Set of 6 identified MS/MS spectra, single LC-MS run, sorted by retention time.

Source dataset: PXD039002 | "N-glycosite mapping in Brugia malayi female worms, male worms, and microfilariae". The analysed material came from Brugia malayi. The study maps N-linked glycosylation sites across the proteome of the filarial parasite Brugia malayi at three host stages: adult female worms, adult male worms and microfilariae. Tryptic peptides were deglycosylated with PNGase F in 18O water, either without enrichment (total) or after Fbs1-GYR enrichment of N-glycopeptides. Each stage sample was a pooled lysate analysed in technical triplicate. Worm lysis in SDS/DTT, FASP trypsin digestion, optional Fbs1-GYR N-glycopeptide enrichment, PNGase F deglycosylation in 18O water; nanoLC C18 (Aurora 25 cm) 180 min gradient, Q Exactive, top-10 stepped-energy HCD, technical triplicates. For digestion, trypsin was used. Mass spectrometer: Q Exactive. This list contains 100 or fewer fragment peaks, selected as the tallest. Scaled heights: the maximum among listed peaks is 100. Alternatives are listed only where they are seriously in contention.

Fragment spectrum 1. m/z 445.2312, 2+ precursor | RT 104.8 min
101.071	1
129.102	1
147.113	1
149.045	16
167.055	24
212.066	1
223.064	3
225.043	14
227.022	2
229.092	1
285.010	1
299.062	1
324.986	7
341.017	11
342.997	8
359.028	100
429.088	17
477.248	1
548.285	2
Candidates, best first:
1. NNLAAQMK, probability 90%
Modified residues: none; Precursor mass error: -1.0 ppm; Cleavages seen: 4 of 7; Observed mass: 888.448 Da
What each peak is:
m/z 101.071: imm. Q
m/z 129.102: y1-H2O
m/z 147.113: y1
m/z 212.066: b2-NH3
m/z 229.092: b2
m/z 477.248: y4
m/z 548.285: y5

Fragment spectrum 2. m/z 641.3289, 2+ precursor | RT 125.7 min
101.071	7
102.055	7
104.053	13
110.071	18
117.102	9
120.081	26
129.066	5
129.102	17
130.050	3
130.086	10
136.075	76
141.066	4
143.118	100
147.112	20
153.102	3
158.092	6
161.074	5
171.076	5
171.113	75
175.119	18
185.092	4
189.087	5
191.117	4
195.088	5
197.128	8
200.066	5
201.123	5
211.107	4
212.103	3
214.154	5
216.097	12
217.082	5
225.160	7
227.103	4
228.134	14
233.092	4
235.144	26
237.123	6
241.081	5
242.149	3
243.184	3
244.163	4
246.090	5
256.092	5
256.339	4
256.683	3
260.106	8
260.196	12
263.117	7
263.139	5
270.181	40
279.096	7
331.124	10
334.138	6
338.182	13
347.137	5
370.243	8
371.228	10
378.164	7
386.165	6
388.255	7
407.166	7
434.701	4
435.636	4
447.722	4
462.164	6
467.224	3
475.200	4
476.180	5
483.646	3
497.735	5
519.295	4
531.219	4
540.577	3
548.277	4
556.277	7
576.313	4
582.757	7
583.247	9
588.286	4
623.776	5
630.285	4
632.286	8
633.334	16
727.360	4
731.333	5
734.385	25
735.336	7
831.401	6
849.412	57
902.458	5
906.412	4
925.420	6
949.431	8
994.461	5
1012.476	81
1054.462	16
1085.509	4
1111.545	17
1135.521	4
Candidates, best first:
1. GIVYDTGGMQIK, probability 99%
Modified residues: none; Precursor mass error: -0.2 ppm; Cleavages seen: 10 of 11; Protein: Aminopeptidase ZK353.6 in chromosome III, putative (bma-lap-1, A0A0J9XW25); Protein's organism: Brugia malayi; Observed mass: 1280.643 Da
What each peak is:
m/z 101.071: imm. Q
m/z 104.053: imm. M
m/z 129.102: y1-H2O
m/z 130.086: y1-NH3
m/z 136.075: imm. Y
m/z 143.118: a2
m/z 147.112: y1
m/z 153.102: b2-H2O
m/z 171.113: b2
m/z 189.087: int. DT-CO
m/z 214.154: int. QI-CO
m/z 216.097: int. TGG
m/z 217.082: int. DT
m/z 235.144: int. VY-CO
m/z 242.149: int. QI
m/z 246.090: int. GGM
m/z 260.106: int. MQ
m/z 260.196: y2
m/z 263.139: int. VY
m/z 270.181: b3
m/z 279.096: int. YD
m/z 331.124: int. DTGG
m/z 347.137: int. TGGM
m/z 370.243: y3-H2O
m/z 371.228: y3-NH3
m/z 378.164: int. VYD
m/z 388.255: y3
m/z 497.735: y9-H2O(2+)
m/z 519.295: y4
m/z 556.277: y10(2+)
m/z 576.313: y5
m/z 633.334: y6
m/z 734.385: y7
m/z 831.401: y8-H2O
m/z 849.412: y8
m/z 994.461: y9-H2O
m/z 1012.476: y9
m/z 1111.545: y10

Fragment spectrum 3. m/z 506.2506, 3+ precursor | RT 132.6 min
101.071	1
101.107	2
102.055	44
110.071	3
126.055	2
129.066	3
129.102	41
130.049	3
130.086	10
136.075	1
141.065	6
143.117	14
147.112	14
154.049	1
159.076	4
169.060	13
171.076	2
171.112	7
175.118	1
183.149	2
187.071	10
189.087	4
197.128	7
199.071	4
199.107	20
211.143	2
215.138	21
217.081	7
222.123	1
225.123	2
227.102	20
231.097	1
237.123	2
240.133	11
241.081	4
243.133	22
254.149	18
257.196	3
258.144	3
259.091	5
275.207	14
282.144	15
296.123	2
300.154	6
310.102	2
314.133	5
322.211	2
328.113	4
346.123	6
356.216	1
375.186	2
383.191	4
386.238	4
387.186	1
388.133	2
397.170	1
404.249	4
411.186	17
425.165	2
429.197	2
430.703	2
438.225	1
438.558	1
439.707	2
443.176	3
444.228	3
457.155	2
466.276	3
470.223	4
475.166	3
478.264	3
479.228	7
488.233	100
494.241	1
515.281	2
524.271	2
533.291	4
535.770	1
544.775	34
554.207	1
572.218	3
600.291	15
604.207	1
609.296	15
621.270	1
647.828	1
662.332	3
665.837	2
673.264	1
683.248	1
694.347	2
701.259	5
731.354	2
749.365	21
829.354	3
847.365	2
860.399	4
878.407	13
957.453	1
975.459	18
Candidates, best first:
1. EGLELPESEEEKK, probability 99%
Modified residues: none; Precursor mass error: -0.3 ppm; Cleavages seen: 12 of 12; Protein: Heat shock protein 90 (bma-hsp-90, A0A0H5S7Y7); Protein's organism: Brugia malayi; Observed mass: 1515.730 Da
What each peak is:
m/z 101.107: imm. K
m/z 102.055: a1
m/z 129.102: y1-H2O
m/z 130.086: y1-NH3
m/z 143.117: int. GL-CO
m/z 147.112: y1
m/z 159.076: a2
m/z 169.060: b2-H2O
m/z 171.112: int. GL
m/z 183.149: int. LP-CO
m/z 187.071: b2
m/z 189.087: int. ES-CO
m/z 199.071: int. ES-H2O
m/z 199.107: int. PE-CO
m/z 211.143: int. LP
m/z 215.138: int. LE-CO
m/z 217.081: int. ES
m/z 225.123: int. LE-H2O
m/z 227.102: int. PE
m/z 231.097: int. EE-CO
m/z 241.081: int. EE-H2O
m/z 243.133: int. LE
m/z 257.196: y2-H2O
m/z 258.144: y4-H2O(2+)
m/z 259.091: int. EE
m/z 275.207: y2
m/z 282.144: b3-H2O
m/z 296.123: int. PES-H2O
m/z 300.154: b3
m/z 314.133: int. PES
m/z 328.113: int. ESE-H2O
m/z 346.123: int. ESE
m/z 356.216: int. LEL
m/z 375.186: y6(2+)
m/z 386.238: y3-H2O
m/z 387.186: int. EEK
m/z 388.133: int. EEE
m/z 404.249: y3
m/z 411.186: b4-H2O
m/z 429.197: b4
m/z 430.703: y7-H2O(2+)
m/z 439.707: y7(2+)
m/z 443.176: int. PESE
m/z 444.228: y11(3+)
m/z 475.166: int. ESEE
m/z 479.228: y8-H2O(2+)
m/z 488.233: y8(2+)
m/z 515.281: y4-H2O
m/z 524.271: b5-H2O
m/z 533.291: y4
m/z 535.770: y9-H2O(2+)
m/z 544.775: y9(2+)
m/z 572.218: int. PESEE
m/z 600.291: y10-H2O(2+)
m/z 609.296: y10(2+)
m/z 662.332: y5
m/z 665.837: y11(2+)
m/z 694.347: y12(2+)
m/z 701.259: int. PESEEE
m/z 731.354: y6-H2O
m/z 749.365: y6
m/z 860.399: y7-H2O
m/z 878.407: y7
m/z 957.453: y8-H2O
m/z 975.459: y8

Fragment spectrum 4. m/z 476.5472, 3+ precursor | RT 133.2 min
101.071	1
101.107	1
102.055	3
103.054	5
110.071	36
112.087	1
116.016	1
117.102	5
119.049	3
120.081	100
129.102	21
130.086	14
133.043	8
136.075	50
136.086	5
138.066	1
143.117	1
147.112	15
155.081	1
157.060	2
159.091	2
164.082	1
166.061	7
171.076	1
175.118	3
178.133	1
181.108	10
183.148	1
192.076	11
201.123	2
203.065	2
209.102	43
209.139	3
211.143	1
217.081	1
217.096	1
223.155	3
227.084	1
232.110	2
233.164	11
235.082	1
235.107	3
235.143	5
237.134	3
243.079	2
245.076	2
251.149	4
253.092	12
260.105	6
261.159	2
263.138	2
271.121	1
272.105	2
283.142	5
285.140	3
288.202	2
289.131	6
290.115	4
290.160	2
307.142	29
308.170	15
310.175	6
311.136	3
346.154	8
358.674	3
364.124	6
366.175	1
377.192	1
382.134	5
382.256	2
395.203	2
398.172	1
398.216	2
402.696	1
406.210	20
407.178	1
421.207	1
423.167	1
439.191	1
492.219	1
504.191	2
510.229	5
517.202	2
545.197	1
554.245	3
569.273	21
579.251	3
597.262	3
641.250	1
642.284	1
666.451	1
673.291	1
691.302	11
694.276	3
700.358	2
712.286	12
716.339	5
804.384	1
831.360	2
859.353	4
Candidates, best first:
1. AHVSDSDFYVC[+57.0215]K, probability 99%
Modified residues: carbamidomethylation on C11; Precursor mass error: +0.7 ppm; Cleavages seen: 10 of 11; Observed mass: 1426.620 Da
What each peak is:
m/z 101.107: imm. K
m/z 110.071: imm. H
m/z 120.081: imm. F
m/z 129.102: y1-H2O
m/z 130.086: y1-NH3
m/z 133.043: imm. C(cam)
m/z 136.075: imm. Y
m/z 147.112: y1
m/z 181.108: a2
m/z 203.065: int. SD
m/z 209.102: b2
m/z 209.139: int. HV-CO
m/z 232.110: int. VC[+57.0215]-CO
m/z 235.143: int. YV-CO
m/z 237.134: int. HV
m/z 260.105: int. VC[+57.0215]
m/z 263.138: int. YV
m/z 283.142: int. FY-CO
m/z 285.140: y4(2+)
m/z 289.131: y2-H2O
m/z 290.115: y2-NH3
m/z 290.160: b3-H2O
m/z 307.142: y2
m/z 308.170: b3
m/z 311.136: int. FY
m/z 358.674: y5(2+)
m/z 377.192: b4-H2O
m/z 395.203: b4
m/z 406.210: y3
m/z 407.178: y6-H2O(2+)
m/z 423.167: int. YVC[+57.0215]
m/z 439.191: int. HVSD
m/z 492.219: b5-H2O
m/z 510.229: b5
m/z 569.273: y4
m/z 579.251: b6-H2O
m/z 597.262: b6
m/z 694.276: b7-H2O
m/z 712.286: b7
m/z 716.339: y5
m/z 831.360: y6
m/z 859.353: b8

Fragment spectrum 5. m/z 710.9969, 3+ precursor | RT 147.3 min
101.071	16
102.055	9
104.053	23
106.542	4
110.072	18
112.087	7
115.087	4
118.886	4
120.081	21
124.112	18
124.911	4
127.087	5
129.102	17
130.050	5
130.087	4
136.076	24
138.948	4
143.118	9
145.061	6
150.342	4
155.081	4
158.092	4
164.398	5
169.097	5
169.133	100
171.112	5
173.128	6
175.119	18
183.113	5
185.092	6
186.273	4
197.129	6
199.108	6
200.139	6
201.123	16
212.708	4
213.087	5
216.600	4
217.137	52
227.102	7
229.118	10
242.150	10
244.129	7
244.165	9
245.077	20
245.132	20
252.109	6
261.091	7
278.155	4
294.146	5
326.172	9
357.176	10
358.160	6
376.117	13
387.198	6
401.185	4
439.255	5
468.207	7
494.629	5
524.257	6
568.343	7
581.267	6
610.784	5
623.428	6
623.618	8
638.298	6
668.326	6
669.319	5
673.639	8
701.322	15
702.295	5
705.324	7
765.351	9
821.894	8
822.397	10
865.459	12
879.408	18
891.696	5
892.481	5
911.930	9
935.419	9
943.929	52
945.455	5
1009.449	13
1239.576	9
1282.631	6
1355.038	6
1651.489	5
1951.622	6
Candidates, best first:
1. LMEDLQVEEDKVNHM[+15.9949]ER, probability 99%
Modified residues: oxidation on M15; Precursor mass error: -1.5 ppm; Cleavages seen: 9 of 16; Protein: BMA-MYO-3 (Bma-myo-3, A0A1P6BIP7); Protein's organism: Brugia malayi; Observed mass: 2129.969 Da
What each peak is:
m/z 101.071: imm. Q
m/z 102.055: imm. E
m/z 104.053: imm. M
m/z 110.072: imm. H
m/z 112.087: imm. R-NH3
m/z 158.092: y1-NH3
m/z 175.119: y1
m/z 217.137: a2
m/z 245.132: b2
m/z 357.176: int. DLQ
m/z 358.160: int. EDL
m/z 376.117: int. MED
m/z 387.198: y3-CH4SO
m/z 401.185: y6(2+)
m/z 524.257: y4-CH4SO
m/z 638.298: y5-CH4SO
m/z 669.319: y11-CH4SO(2+)
m/z 701.322: y11(2+)
m/z 702.295: y5
m/z 705.324: precursor-NH3(3+)
m/z 765.351: y12(2+)
m/z 821.894: y13(2+)
m/z 822.397: y13(2+) isotope
m/z 865.459: y7-CH4SO
m/z 879.408: y14(2+)
m/z 911.930: y15-CH4SO(2+)
m/z 935.419: y15-NH3(2+)
m/z 943.929: y15(2+)
m/z 1009.449: y16(2+)

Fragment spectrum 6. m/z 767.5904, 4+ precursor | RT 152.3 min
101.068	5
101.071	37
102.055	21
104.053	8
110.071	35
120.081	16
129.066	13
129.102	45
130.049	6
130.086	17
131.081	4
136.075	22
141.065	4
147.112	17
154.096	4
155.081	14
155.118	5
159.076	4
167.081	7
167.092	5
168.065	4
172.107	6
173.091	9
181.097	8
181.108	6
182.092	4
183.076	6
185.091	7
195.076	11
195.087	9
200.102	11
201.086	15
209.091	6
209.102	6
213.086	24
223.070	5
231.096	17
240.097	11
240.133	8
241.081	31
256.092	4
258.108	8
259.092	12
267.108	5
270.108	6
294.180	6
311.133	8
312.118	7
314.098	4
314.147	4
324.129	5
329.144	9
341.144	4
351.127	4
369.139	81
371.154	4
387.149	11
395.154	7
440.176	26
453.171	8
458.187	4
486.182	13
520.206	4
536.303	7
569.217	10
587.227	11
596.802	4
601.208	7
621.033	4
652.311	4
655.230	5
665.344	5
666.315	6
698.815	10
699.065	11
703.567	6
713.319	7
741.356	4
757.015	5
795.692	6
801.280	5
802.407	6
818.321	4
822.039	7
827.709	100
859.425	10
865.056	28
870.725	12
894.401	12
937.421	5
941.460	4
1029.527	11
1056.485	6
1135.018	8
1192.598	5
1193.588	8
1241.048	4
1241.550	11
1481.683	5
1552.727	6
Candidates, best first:
1. EEQAEPDGTDDAEKASAMYGIGHEEFLK, probability 99%
Modified residues: none; Precursor mass error: -2.5 ppm; Cleavages seen: 14 of 27; Observed mass: 3066.332 Da
What each peak is:
m/z 101.071: imm. Q
m/z 102.055: a1
m/z 104.053: imm. M
m/z 110.071: imm. H
m/z 120.081: imm. F
m/z 129.102: y1-H2O
m/z 130.086: y1-NH3
m/z 131.081: int. GT-CO
m/z 136.075: imm. Y
m/z 141.065: int. GT-H2O
m/z 147.112: y1
m/z 159.076: int. GT
m/z 167.092: int. GH-CO
m/z 172.107: int. QA-CO
m/z 173.091: int. AE-CO
m/z 183.076: int. AE-H2O
m/z 185.091: int. PD-CO
m/z 195.087: int. GH
m/z 200.102: int. QA
m/z 201.086: int. AE
m/z 213.086: int. PD
m/z 231.096: a2
m/z 240.097: int. EQ-H2O
m/z 241.081: b2-H2O
m/z 258.108: int. EQ
m/z 259.092: b2
m/z 267.108: int. HE
m/z 270.108: int. PDG
m/z 311.133: int. EQA-H2O
m/z 324.129: int. GHE
m/z 329.144: int. EQA
m/z 369.139: b3-H2O
m/z 371.154: int. PDGT
m/z 387.149: b3
m/z 440.176: b4-H2O
m/z 453.171: int. GHEE
m/z 458.187: b4
m/z 486.182: int. PDGTD
m/z 536.303: y4
m/z 569.217: b5-H2O
m/z 587.227: b5
m/z 596.802: y10(2+)
m/z 601.208: int. PDGTDD
m/z 665.344: y5
m/z 741.356: y13(2+)
m/z 757.015: y21(3+)
m/z 802.407: y6
m/z 827.709: y23(3+)
m/z 859.425: y7
m/z 870.725: y24(3+)
m/z 894.401: y25(3+)
m/z 1029.527: y9
m/z 1135.018: y21(2+)
m/z 1192.598: y10
m/z 1241.048: y23(2+)
m/z 1241.550: y23(2+) isotope
m/z 1481.683: y13
m/z 1552.727: y14